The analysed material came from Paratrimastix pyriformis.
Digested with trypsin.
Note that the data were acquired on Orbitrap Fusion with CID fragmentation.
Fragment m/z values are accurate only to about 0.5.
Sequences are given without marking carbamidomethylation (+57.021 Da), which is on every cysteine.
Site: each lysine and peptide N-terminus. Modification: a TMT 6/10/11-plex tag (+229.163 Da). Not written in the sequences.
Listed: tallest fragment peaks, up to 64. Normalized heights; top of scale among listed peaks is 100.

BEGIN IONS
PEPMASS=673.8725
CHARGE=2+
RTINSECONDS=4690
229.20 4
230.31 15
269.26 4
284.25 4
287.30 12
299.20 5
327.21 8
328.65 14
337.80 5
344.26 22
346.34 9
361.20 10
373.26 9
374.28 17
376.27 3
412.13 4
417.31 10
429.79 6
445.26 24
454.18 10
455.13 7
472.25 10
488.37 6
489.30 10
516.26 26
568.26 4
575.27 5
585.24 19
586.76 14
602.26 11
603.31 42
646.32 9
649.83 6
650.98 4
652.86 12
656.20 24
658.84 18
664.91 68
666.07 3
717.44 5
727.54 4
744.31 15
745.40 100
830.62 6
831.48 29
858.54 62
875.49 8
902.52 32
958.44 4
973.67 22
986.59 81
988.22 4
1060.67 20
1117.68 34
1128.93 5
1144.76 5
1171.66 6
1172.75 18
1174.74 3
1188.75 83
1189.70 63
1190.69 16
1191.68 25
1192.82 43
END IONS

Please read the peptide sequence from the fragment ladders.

The precursor is at m/z 673.8725, its charge is 2+, and its neutral mass is 1345.730 Da.

The y ions, taken from the C-terminus, build up from water plus a proton (19.018):
y2 361.20: +342.18 = a mass that would fit R + W
y3 489.30: +128.10 = Q
y4 602.26: +112.96 = L/I
y6 744.31: +142.05 = tentatively A + A
y7 831.48: +87.17 = S
y8 902.52: +71.04 = A
y9 973.67: +71.15 = A
y10 1060.67: +87.00 = S
The whole peptide (MH+) lies 286.07 above the last y ion, matching G with the terminal +229.16

b series | from N-terminus | start H+ (1.007):
b1 287.30: +286.29 = G with the terminal +229.16
b2 374.28: +86.98 = S
b3 445.26: +70.98 = A
b4 516.26: +71.00 = A
b5 603.31: +87.05 = S
b7 745.40: +142.09 = tentatively A + A
b8 858.54: +113.14 = L/I
b9 986.59: +128.05 = Q
b10 1172.75: +186.16 = W
Spacing between the final b ion and MH+ minus water: 155.98 = R

Sequence with mass gaps: GSAAS[142.09]LQWR. Any L could be I.

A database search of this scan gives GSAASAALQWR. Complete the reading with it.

- AA: calculated 142.074, observed 142.09
Peptide mass: 1345.731 Da (calculated).

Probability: 99%
Interpreted peaks:
* 361.20 = y2
* 489.30 = y3
* 602.26 = y4
* 744.31 = y6
* 831.48 = y7
* 902.52 = y8
* 973.67 = y9
* 1060.67 = y10
* 287.30 = b1
* 374.28 = b2
* 445.26 = b3
* 516.26 = b4
* 603.31 = b5
* 745.40 = b7
* 858.54 = b8
* 986.59 = b9
* 1172.75 = b10
* 344.26 = y2-NH3
* 472.25 = y3-NH3
* 346.34 = a2
* 417.31 = a3
* 488.37 = a4
* 717.44 = a7
* 830.62 = a8
* 1144.76 = a10
* 664.91 = prec-H2O++